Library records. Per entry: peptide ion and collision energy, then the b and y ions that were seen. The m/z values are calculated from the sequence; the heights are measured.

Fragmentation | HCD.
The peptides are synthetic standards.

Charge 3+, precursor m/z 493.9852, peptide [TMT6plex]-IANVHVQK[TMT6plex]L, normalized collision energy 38
peak 343.25 7 (b1)
peak 382.73 38 (b5^2)
peak 414.29 12 (b2)
peak 427.28 9 (y5^2)
peak 432.27 5 (b6^2)
peak 489.36 32 (y2)
peak 496.30 6 (b7^2)
peak 528.33 81 (b3)
peak 569.35 2 (y8^2)
peak 617.42 57 (y3)
peak 627.40 100 (b4)
peak 716.49 46 (y4)
peak 764.46 9 (b5)
peak 853.55 6 (y5)
peak 863.53 2 (b6)

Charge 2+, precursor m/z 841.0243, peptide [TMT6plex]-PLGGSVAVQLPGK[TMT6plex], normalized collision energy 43
peak 327.22 5 (b1)
peak 376.28 30 (y1)
peak 433.30 12 (y2)
peak 440.31 25 (b2)
peak 497.33 14 (b3)
peak 530.35 100 (y3)
peak 554.35 16 (b4)
peak 641.38 39 (b5)
peak 643.43 14 (y4)
peak 740.45 31 (b6)
peak 771.49 4 (y5)
peak 811.49 46 (b7)
peak 870.56 2 (y6)
peak 910.56 21 (b8)
peak 941.60 2 (y7)
peak 1038.61 16 (b9)
peak 1151.70 3 (b10)

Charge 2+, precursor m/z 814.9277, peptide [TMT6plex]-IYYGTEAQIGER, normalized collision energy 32
peak 175.12 53 (y1)
peak 304.16 2 (y2)
peak 343.25 100 (b1)
peak 361.18 11 (y3)
peak 474.27 8 (y4)
peak 506.32 53 (b2)
peak 602.33 4 (y5)
peak 669.38 25 (b3)
peak 673.36 38 (y6)
peak 726.40 12 (b4)
peak 802.41 7 (y7)
peak 827.45 13 (b5)
peak 903.45 8 (y8)
peak 956.49 32 (b6)
peak 960.47 41 (y9)
peak 1027.53 19 (b7)
peak 1123.54 45 (y10)
peak 1155.59 32 (b8)
peak 1268.67 12 (b9)
peak 1286.60 86 (y11)
peak 1325.69 5 (b10)
peak 1454.74 15 (b11)

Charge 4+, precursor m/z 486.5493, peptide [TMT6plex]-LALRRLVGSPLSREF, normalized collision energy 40
peak 166.09 23 (y1)
peak 280.53 17 (b5^3)
peak 318.23 8 (b6^3)
peak 342.24 7 (b4^2)
peak 343.25 12 (b1)
peak 351.25 4 (b7^3)
peak 370.26 14 (b8^3)
peak 374.70 21 (y6^2)
peak 399.27 25 (b9^3)
peak 414.29 11 (b2)
peak 420.29 9 (b5^2)
peak 431.62 15 (b10^3)
peak 451.23 9 (y3)
peak 469.31 10 (b11^3)
peak 498.32 11 (b12^3)
peak 527.38 5 (b3)
peak 538.26 100 (y4)
peak 554.88 11 (b8^2)
peak 651.35 56 (y5)
peak 746.98 6 (b12^2)
peak 748.40 39 (y6)
peak 835.43 5 (y7)
peak 892.45 5 (y8)